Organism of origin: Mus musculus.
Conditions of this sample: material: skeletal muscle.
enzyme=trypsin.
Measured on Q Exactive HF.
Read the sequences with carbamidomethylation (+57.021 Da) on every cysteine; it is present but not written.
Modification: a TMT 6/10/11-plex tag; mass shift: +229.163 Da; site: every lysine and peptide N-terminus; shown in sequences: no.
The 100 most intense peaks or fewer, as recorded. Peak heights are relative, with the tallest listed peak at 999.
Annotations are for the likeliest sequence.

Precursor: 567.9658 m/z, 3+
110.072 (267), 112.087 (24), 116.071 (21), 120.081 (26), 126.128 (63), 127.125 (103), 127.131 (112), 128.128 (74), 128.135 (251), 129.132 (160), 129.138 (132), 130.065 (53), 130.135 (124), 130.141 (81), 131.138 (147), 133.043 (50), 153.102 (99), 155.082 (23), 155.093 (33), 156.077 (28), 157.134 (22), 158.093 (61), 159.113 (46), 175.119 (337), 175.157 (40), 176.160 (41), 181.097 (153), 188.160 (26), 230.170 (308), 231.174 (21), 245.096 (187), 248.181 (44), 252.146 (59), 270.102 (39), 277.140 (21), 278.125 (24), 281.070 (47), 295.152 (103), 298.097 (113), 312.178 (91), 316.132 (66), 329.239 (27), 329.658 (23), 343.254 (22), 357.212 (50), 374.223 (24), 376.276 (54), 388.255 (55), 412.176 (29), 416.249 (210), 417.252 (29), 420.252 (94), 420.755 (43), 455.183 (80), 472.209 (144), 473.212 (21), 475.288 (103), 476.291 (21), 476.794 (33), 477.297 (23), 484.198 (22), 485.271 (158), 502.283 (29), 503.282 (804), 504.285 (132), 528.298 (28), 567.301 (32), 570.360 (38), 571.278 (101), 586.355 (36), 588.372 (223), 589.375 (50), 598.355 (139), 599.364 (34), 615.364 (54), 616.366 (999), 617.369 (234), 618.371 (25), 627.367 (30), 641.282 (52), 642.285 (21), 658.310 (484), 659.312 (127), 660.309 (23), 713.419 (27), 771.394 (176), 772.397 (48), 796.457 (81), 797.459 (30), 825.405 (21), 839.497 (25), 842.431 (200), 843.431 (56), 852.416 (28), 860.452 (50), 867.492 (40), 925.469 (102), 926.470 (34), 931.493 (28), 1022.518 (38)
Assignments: y1 +R = 175.119; y2 +H = 312.178; y3 +C = 472.209; y4 +V = 571.278; y5 +S = 658.310; y5++ = 329.658; y6 +L = 771.394; y7 +A = 842.431; b1 +W = 416.249; b2 +S = 503.282; b3 +L = 616.366; b4 +P = 713.419; b5 +M(+15.99) = 860.452; b6 +A = 931.493; y1-NH3 = 158.093; y2-NH3 = 295.152; y3-NH3 = 455.183; y5-NH3 = 641.282; y7-NH3 = 825.405; y8-CH4SO = 925.469; y9-CH4SO = 1022.518; b2-H2O = 485.271; b3-H2O = 598.355; b5-CH4SO = 796.457; b6-CH4SO = 867.492; a1 = 388.255; a2 = 475.288; a3 = 588.372; internal-PM(+15.99) = 245.096; internal-CH-CO = 270.102; internal-CH = 298.097; internal-PM(+15.99)A = 316.132; internal-SVCH = 484.198; immonium H = 110.072; immonium R-NH3 = 112.087; immonium C(cam) = 133.043; intact tag = 230.170; reporter = 126.128; reporter = 127.125; reporter = 127.131; reporter = 128.128; reporter = 128.135; reporter = 129.132; reporter = 129.138; reporter = 130.135; reporter = 130.141; reporter = 131.138; intact tag iso1 = 231.174; b1 iso1 = 417.252; y3 iso1 = 473.212; a2 iso1 = 476.291; b2 iso1 = 504.285; a3 iso1 = 589.375; b3-H2O iso1 = 599.364; b3 iso1 = 617.369; b3 iso2 = 618.371; y5-NH3 iso1 = 642.285; y5 iso1 = 659.312; y5 iso2 = 660.309; y6 iso1 = 772.397; b5-CH4SO iso1 = 797.459; y7 iso1 = 843.431; y8-CH4SO iso1 = 926.470
Ranking:
1. WSLPM(+15.99)ALSVCHR [99%]
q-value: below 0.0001; Measured neutral mass: 1700.876 Da; Residues whose order the peaks leave open: none